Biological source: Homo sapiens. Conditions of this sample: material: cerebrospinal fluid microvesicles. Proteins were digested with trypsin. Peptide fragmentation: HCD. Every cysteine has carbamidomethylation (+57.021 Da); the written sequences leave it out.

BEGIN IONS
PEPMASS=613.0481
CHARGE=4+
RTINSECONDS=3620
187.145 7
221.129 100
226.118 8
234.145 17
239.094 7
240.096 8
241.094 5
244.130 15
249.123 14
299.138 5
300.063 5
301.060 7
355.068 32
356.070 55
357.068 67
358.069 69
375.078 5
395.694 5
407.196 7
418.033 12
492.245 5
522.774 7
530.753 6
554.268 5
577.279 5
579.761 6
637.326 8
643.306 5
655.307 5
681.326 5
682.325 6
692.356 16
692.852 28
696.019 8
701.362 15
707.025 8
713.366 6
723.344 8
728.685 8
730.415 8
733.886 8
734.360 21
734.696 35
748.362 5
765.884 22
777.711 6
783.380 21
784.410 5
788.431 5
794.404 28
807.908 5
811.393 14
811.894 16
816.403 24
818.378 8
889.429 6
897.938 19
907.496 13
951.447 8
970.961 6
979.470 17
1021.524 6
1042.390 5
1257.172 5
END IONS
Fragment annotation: 221.13 [a2], 734.70 [y18^3 isotope], 794.40 [y7], 692.85 [y12-NH3^2], 816.40 [y14^2], 765.88 [y13^2], 734.36 [y18^3], 783.38 [y19^3], 897.94 [y15^2], 979.47 [y16^2], 234.15 [y2], 692.36 [y12-H2O^2], 244.13 [internal DK], 701.36 [y12^2], 249.12 [b2], 907.50 [y8], 696.02 [y17^3], 637.33 [y11^2], 818.38 [b6], 733.89 [y13-CH4SO^2], 407.20 [internal DKY], 522.77 [y9^2], 889.43 [y15-NH3^2], 579.76 [b9-H2O^2], 970.96 [y16-NH3^2], 681.33 [y6], 807.91 [y14-NH3^2], 784.41 [y14-CH4SO^2], 492.25 [b4], 655.31 [b5]
Putative peptide: TFDKYYTEQTQHILNSM[Oxidation]VSK
Probability: 0.99
Modifications: oxidation on M17
Chemical formula: C108H165N27O36S
Matched intensity: 53%
Neutral mass: 2448.163 Da